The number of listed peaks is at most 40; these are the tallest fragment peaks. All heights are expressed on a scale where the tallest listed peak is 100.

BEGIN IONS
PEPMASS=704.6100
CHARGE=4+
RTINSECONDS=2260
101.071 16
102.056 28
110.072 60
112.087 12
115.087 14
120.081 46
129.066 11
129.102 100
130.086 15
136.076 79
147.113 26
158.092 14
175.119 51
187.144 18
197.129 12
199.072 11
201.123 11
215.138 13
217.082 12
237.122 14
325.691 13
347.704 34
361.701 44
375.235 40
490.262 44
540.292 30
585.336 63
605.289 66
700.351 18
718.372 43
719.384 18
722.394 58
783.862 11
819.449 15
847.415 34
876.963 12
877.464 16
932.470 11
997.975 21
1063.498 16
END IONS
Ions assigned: 102.06 immonium E | 110.07 immonium H | 112.09 immonium R-NH3 | 136.08 immonium Y | 158.09 y1-NH3 | 175.12 y1 | 187.14 a2 | 197.13 b2-H2O | 199.07 SE-H2O internal | 201.12 VT internal | 215.14 b2 | 217.08 SE internal | 237.12 y4-NH3 2+ | 361.70 b6 2+ | 375.24 y3 | 490.26 y4 | 585.34 b5 | 605.29 y5 | 700.35 precursor-NH3 4+ | 718.37 y6 | 722.39 b6 | 819.45 b14 2+ | 847.42 y7 | 876.96 b15 2+ | 877.46 b15 2+ isotope | 997.98 y17 2+ | 1063.50 y9
Rank 1: TIRVDHVSNYRAPKDSEEIDDVTR [90%]
Modified residues: none
Elemental formula: C118H191N37O43
Organism: Homo sapiens

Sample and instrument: The analysed material came from Homo sapiens. Sample details: material: peripheral blood mononuclear cells; treatment: untreated control; extract: nuclear proteins; method: Q Exactive LC-MS/MS. Digested with trypsin. For these spectra the fragmentation method was HCD.